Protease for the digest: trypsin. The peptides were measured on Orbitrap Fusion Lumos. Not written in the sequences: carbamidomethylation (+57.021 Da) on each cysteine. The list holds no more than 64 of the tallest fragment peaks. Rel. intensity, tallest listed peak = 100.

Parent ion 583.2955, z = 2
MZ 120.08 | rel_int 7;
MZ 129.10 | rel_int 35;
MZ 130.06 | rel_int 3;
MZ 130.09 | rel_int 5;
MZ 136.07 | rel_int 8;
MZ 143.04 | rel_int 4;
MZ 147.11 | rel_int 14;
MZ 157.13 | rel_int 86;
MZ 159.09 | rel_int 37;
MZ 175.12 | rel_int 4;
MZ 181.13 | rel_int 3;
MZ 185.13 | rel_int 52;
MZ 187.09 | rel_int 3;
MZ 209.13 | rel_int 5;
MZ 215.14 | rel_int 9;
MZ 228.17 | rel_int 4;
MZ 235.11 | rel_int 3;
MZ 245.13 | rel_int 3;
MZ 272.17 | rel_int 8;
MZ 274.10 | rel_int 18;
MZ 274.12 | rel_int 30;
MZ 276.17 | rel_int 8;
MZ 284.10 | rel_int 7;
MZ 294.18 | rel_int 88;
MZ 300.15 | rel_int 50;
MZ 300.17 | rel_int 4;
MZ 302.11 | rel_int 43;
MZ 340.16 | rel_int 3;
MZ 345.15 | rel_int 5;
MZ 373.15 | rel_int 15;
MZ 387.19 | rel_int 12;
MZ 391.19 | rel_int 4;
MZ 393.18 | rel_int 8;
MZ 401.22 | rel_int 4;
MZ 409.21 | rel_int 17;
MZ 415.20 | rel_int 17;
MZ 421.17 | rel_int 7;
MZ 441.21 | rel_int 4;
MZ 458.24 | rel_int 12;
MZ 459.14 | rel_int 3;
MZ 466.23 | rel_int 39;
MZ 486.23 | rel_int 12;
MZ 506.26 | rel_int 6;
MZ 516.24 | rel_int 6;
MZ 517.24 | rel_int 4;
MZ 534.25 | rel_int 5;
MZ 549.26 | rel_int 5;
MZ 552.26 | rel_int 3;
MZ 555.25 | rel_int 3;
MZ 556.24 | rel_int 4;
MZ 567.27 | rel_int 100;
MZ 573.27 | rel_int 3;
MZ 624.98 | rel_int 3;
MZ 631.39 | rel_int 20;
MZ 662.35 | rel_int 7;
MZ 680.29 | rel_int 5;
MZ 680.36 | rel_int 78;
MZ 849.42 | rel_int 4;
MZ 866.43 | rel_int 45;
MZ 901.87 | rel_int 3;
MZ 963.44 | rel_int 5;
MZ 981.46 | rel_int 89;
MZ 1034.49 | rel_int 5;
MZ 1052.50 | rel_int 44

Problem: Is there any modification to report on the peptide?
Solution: No.

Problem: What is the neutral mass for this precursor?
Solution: The neutral mass is 1164.576 Da, from (m/z − 1.00728) × 2.

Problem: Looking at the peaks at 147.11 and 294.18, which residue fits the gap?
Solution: The match is phenylalanine (F): gap 147.07, residue mass 147.07.

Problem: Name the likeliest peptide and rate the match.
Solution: LADWLTGDFK
How sure: almost certain, 99%
Runners-up: -

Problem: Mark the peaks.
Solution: y1 = 147.11, y2 = 294.18, y3 = 409.21, y4 = 466.23, y5 = 567.27, y6 = 680.36, y7 = 866.43, y8 = 981.46, y9 = 1052.50, b2 = 185.13, b3 = 300.15, b4 = 486.23, y1-18 = 129.10, y1-17 = 130.09, y2-18 = 276.17, y3-18 = 391.19, y5-18 = 549.26, y6-18 = 662.35, y7-17 = 849.42, y8-18 = 963.44, y9-18 = 1034.49, a2 = 157.13, a4 = 458.24, int LT = 215.14, int WL-28 = 272.17, int TGD = 274.10, int DW-28 = 274.12, int WL = 300.17, int DW = 302.11, int ADW = 373.15, int LTGD = 387.19, int WLT = 401.22, int DWL = 415.20, int TGDF = 421.17, int DWLT = 516.24, imm F = 120.08, imm W = 159.09

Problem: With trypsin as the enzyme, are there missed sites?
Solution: No, none.

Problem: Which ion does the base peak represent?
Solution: m/z 567.27 is assigned as y5, that is, the last 5 residues (TGDFK), charge 1+.